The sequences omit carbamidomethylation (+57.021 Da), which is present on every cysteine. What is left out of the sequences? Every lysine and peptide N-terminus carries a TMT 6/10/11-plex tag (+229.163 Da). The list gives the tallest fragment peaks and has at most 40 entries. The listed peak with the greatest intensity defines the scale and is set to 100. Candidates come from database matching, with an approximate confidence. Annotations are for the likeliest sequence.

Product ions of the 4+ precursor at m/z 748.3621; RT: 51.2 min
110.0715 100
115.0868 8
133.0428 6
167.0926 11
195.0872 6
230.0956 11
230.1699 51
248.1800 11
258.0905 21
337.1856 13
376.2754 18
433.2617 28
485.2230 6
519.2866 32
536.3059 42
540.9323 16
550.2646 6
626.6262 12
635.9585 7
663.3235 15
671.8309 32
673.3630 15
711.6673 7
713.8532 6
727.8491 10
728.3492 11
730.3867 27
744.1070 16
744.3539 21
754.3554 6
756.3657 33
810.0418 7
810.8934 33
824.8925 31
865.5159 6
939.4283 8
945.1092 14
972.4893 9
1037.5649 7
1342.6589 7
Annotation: 376.2754 is y1+ | 536.3059 is y2+ | 673.3630 is y3+ | 337.1856 is y3++ | 730.3867 is y4+ | 972.4893 is y6+ | 1342.6589 is y9+ | 671.8309 is y9++ | 865.5159 is b3+ | 433.2617 is b3++ | 1037.5649 is b5+ | 519.2866 is b5++ | 727.8491 is b8++ | 756.3657 is b9++ | 824.8925 is b10++ | 550.2646 is b10+++ | 635.9585 is b12+++ | 711.6673 is b14+++ | 754.3554 is b15+++ | 744.1070 is precursor-NH3++++ | 167.0926 is GH-CO internal | 195.0872 is GH internal | 230.0956 is PC-CO internal | 258.0905 is PC internal | 110.0715 is Imm-H | 133.0428 is Imm-C(cam) | 230.1699 is tag ion | 728.3492 is b8++ isotope | 744.3539 is precursor-NH3++++ isotope
Best match: YKDGDQCEGHPCLNQGHCK
Conf.: high, 99%
Formula: C116[13C]12H199N34[15N]3O39S3
Calculated monoisotopic mass: 2989.4202 Da
Mass error: -0.3 ppm
Intensity explained: 81%
Backbone bonds with an ion: 12 of 18
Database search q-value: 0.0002
Measured neutral mass: 2989.419 Da

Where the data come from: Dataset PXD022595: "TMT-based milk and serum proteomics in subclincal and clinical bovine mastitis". Sampled organism(s): Bos taurus. Conditions of this sample: material: serum. Proteins were digested with trypsin. Spectra were acquired on Q Exactive.